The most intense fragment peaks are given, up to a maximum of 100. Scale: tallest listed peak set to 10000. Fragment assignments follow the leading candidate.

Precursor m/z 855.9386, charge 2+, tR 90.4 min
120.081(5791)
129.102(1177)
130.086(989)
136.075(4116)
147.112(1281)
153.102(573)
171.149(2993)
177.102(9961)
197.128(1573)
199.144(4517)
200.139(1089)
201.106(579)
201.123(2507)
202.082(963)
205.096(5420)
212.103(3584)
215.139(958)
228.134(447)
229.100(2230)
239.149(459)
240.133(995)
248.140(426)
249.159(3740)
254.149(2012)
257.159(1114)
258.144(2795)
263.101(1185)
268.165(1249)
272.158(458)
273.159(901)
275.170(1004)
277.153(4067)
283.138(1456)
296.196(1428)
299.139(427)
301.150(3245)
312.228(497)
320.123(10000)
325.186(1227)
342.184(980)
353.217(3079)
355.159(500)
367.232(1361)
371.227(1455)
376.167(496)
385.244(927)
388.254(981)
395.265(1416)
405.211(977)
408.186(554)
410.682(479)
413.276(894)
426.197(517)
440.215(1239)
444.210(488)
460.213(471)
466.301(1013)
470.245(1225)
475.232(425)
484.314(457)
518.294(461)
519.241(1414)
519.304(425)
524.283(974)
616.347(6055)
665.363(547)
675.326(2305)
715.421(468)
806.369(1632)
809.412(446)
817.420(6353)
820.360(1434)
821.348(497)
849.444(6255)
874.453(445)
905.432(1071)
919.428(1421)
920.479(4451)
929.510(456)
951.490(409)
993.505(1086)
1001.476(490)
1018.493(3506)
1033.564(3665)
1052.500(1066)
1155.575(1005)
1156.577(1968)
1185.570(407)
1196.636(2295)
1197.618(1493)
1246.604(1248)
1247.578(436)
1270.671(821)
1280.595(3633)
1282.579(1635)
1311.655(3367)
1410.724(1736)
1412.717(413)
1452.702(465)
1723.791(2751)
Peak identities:
524.283 y4
849.444 y7 +PVE
920.479 y8 +A
1033.564 y9 +L
1196.636 y10 +Y
1311.655 y11 +D
1410.724 y12 +V
202.082 b2 +NS
301.150 b3 +V
257.159 y2-17
283.138 b3-18
273.159 a3
136.075 Imm-Y
Candidate peptides:
#1 NSVVDYLAPVEYSVR (prob. 0.99)
Precursor error: +0.1 ppm | Backbone bonds with an ion: 8 of 14 | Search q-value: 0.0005 | Protein: SED5-binding protein 2 (SFB2, P53953) | Residues: 218-232 | Taxon: Saccharomyces cerevisiae | Precursor neutral mass: 1709.863 Da | Order not shown by the fragments: N1-S2, P9-E11, Y12-R15

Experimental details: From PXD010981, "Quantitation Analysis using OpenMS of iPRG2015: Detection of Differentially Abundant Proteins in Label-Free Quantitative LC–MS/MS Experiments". The sample comes from Saccharomyces cerevisiae. Recorded for this sample: strain: S288c (ATCC 204508); material: tryptic digest of whole cells with spiked-in protein digests; spike-in mixture: sample 1. The enzyme used for digestion was trypsin. Run on Q Exactive, fragmented with HCD.